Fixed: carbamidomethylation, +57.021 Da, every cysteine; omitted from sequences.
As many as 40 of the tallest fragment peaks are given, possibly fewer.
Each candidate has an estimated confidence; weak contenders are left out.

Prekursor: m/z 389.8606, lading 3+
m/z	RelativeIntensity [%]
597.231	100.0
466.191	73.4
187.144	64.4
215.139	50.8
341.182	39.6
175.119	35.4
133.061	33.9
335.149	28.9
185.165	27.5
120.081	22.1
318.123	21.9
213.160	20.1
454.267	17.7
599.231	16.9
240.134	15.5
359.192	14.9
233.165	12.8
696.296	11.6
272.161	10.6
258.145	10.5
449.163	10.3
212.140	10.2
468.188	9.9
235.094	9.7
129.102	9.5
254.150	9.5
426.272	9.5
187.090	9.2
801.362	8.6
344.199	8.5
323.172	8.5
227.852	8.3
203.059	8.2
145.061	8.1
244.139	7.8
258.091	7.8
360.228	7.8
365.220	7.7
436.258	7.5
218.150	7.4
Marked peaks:
145.061: internal GS
175.119: y(1)
185.165: internal IV-CO
187.144: a(2)
213.160: internal IV
215.139: b(2)
240.134: internal LGS-H2O
254.150: b(3)-H2O
258.145: internal LGS
272.161: b(3)
318.123: y(2)-NH3
335.149: y(2)
341.182: b(4)-H2O
344.199: internal IVM
359.192: b(4)
449.163: y(3)-NH3
454.267: b(5)-H2O
466.191: y(3)
597.231: y(4)
696.296: y(5)
Hits:
1. TLGSIVMMCR, 0.99
Matched intensity: 72%
Backbone bonds with an ion: 8 of 9
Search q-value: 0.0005
Order not shown by the fragments: T1-L2

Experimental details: Digestion protease: trypsin. Mass spectrometer: Q Exactive.